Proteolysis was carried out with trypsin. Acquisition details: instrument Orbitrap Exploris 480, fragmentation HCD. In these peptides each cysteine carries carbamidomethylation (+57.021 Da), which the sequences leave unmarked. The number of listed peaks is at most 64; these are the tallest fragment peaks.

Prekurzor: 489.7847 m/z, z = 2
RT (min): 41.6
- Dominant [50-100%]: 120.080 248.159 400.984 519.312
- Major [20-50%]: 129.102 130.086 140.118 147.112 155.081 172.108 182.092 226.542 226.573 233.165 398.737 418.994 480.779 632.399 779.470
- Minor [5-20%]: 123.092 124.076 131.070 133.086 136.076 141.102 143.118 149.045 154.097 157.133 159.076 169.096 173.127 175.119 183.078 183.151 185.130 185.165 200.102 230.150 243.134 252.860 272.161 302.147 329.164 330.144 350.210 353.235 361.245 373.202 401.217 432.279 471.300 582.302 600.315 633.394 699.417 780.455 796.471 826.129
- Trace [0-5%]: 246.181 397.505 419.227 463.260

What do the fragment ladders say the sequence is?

Neutral mass 977.555 Da (precursor m/z 489.7847, 2+).

y-ion series, C-terminus onward, starting at 19.018 (water plus a proton):
y1 147.112: +128.094 = K
y2 248.159: +101.047 = T
y3 361.245: +113.086 = L/I
y4 432.279: +71.034 = A
y5 519.312: +87.033 = S
y6 632.399: +113.087 = L/I
y7 779.470: +147.071 = F
Taking the last y ion from MH+ leaves 199.09 = a mass that would fit A + Q

Together the steps give (199.09 Da)FLSALTK, with each open stretch written as its mass. Read L as L or I.

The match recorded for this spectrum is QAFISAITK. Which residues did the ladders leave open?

- QA: calculated 199.096, observed 199.09
Calculated mass 977.555 Da; observed 977.555 Da.

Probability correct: 99%
Marked peaks: 120.08 (immonium F) | 129.10 (y1-H2O) | 130.09 (y1-NH3) | 147.11 (y1) | 157.13 (int(AI-CO)) | 159.08 (int(SA)) | 172.11 (a2) | 182.09 (b2-H2O) | 183.08 (b2-NH3) | 185.13 (int(AI)) | 200.10 (b2) | 230.15 (y2-H2O) | 248.16 (y2) | 272.16 (int(ISA)) | 329.16 (b3-H2O) | 330.14 (b3-NH3) | 361.25 (y3) | 419.23 (int(AFIS)) | 432.28 (y4) | 480.78 (precursor-H2O++) | 519.31 (y5) | 600.32 (b6-H2O) | 632.40 (y6) | 779.47 (y7)